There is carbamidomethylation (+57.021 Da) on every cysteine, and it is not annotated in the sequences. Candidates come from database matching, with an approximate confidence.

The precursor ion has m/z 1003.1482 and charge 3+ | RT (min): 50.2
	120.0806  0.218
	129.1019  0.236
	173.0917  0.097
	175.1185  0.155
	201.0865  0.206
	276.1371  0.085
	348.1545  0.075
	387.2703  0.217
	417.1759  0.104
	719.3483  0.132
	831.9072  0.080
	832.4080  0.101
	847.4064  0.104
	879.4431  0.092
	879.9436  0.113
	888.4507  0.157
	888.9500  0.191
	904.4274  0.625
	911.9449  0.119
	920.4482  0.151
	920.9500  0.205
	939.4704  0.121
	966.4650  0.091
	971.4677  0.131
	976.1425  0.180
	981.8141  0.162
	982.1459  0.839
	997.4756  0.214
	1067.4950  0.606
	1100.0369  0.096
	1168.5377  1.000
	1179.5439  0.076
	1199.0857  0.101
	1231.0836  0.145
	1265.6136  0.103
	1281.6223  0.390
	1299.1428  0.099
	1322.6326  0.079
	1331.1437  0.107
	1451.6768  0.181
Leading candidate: EAFSLFDRTPTGEM[Oxidation]KITYGQCGDVLR
P(correct): 0.99
PTMs: oxidation on M14
Calculated mass: 3006.4215 Da
Intensity explained: 56%
Cleavages seen: 13 of 25
Organism: Homo sapiens
Measured neutral mass: 3006.423 Da
Order not fixed by the main ion series: E1-A2, S4-R8, T9-T11, M14-K15, T17-Y18, C21-D23, V24-L25
Assigned peaks: immonium F at 120.08, a2 at 173.09, y1 at 175.12, b2 at 201.09, int. M[Oxidation]K at 276.14, b3 at 348.15, y3 at 387.27, b4-18 at 417.18, y6 at 719.35, y7 at 847.41, y8 at 904.43, b16^2+ at 920.45, b16^2+ 13C at 920.95, b8 at 966.47, parent-64^3+ at 981.81, parent-17^3+ at 997.48, y10 at 1168.54, b11 at 1265.61, y11 at 1281.62, b12 at 1322.63, b13 at 1451.68

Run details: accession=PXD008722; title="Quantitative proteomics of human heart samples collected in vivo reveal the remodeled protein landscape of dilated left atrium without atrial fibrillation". Taxonomy: Homo sapiens. Experimental condition: material: right atrium biopsy; clinical group: mitral valve regurgitation; fraction: 12. Proteins were subjected to digestion with trypsin. These are HCD spectra acquired on Q Exactive.